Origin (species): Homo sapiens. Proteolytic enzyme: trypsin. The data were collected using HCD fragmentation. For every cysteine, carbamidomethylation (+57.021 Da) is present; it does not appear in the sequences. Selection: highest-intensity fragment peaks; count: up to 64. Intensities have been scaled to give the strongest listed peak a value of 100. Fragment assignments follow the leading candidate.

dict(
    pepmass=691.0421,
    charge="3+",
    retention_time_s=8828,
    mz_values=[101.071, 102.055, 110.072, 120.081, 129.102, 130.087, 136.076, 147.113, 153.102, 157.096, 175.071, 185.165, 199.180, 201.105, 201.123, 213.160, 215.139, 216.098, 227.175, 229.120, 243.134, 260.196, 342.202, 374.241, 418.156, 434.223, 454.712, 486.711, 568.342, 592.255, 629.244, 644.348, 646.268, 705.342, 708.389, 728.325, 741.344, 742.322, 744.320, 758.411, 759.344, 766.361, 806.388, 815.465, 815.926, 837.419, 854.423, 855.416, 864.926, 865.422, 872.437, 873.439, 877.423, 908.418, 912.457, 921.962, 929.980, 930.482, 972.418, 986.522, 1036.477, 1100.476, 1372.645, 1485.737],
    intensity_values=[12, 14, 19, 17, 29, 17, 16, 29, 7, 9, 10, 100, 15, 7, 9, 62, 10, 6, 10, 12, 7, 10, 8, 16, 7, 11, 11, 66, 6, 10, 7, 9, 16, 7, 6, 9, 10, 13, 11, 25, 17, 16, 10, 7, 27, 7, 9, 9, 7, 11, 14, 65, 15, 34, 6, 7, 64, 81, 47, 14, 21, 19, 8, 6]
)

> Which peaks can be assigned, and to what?
101.071 Imm-Q, 102.055 Imm-E, 129.102 y1-H2O, 130.087 y1-NH3, 147.113 y1, 185.165 a2, 213.160 b2, 260.196 y2, 342.202 internal LLD, 374.241 y3, 758.411 y14^2, 815.926 y15^2, 854.423 b8-H2O, 855.416 b8-NH3, 864.926 y16-NH3^2, 865.422 y16-NH3^2+i, 872.437 b8, 873.439 y16^2, 929.980 y17^2, 930.482 y17^2+i, 986.522 y18^2

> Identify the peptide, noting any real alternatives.
VLLDDTQSEAARVLADNLK [high]
Likely co-fragmented peptide: DSNTDILLVGAPM(ox)YMGTEK (3+, m/z 691.00): 418.156 b4, 434.223 y4, 646.268 b6, 728.325 y6, 972.418 y8, 1100.476 y10